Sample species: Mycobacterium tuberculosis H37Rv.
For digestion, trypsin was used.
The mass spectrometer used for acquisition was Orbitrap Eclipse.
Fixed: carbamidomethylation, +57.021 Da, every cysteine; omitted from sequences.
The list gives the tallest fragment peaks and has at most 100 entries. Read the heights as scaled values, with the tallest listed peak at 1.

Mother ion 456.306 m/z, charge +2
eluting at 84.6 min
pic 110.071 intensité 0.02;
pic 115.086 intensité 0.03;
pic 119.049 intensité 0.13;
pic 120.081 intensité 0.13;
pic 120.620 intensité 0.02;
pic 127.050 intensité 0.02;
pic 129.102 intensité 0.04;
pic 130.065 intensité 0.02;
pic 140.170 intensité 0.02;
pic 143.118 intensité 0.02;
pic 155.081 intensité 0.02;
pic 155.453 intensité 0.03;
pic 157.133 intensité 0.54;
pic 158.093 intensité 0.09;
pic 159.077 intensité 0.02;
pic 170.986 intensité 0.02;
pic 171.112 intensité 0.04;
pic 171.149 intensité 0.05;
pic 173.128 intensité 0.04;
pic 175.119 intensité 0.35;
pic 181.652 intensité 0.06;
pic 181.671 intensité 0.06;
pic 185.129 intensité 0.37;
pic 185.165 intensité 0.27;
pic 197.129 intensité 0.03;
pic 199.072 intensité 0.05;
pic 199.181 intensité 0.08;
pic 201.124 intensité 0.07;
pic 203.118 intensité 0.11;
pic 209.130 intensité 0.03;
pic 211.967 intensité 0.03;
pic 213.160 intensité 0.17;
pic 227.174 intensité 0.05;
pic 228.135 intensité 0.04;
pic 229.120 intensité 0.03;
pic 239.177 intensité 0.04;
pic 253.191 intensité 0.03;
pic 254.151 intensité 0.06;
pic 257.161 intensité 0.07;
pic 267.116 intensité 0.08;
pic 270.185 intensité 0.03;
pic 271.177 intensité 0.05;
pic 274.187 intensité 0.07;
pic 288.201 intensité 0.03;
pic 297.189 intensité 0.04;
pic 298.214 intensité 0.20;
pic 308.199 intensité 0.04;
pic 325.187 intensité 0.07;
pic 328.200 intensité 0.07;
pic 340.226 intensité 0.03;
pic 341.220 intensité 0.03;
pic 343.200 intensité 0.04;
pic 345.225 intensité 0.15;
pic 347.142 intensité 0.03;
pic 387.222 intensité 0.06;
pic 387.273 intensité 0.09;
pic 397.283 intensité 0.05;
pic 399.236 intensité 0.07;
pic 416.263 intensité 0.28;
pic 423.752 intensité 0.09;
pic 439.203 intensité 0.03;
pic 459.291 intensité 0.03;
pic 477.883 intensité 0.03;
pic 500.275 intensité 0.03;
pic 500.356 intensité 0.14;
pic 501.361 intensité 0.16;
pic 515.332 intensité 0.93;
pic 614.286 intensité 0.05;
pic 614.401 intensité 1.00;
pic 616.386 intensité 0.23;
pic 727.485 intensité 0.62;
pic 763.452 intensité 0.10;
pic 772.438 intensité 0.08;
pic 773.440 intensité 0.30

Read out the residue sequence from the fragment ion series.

Charge 2+ and m/z 456.306 put the neutral mass of the precursor at 910.597 Da.

y fragments, read from the C-terminus, starting with one water and one proton (19.018):
y1 175.119: +156.101 = R
y2 288.201: +113.082 = L/I
y3 345.225: +57.024 = G
y4 416.263: +71.038 = A
y5 515.332: +99.069 = V
y6 614.401: +99.069 = V
y7 727.485: +113.084 = L/I
MH+ exceeds the last y ion by 184.12, corresponding to maybe A + L/I; order not shown

In the b series, reading runs from the N-terminus and begins at a proton (1.007):
b2 185.129: +184.122 = maybe A + L/I; order not shown
b3 298.214: +113.085 = L/I
b4 397.283: +99.069 = V

These steps get as far as (184.122 Da)LVVAGLR, leaving the gaps open. L is written for L/I.

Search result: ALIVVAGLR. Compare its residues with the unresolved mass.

AL weighs 184.121, for the gap of 184.122.
The peptide's calculated mass is 910.596 Da.

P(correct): 0.99
Annotation: int. VA-CO 143.118, a2 157.133, y1-NH3 158.093, int. VA 171.112, y1 175.119, b2 185.129, int. IV-CO 185.165, int. LI-CO 199.181, int. IV 213.160, int. LI 227.174, int. VAG 228.135, y2-NH3 271.177, y2 288.201, b3 298.214, y3-NH3 328.200, int. VAGL 341.220, y3 345.225, b4 397.283, y4-NH3 399.236, y4 416.263, y5 515.332, y6 614.401, y7 727.485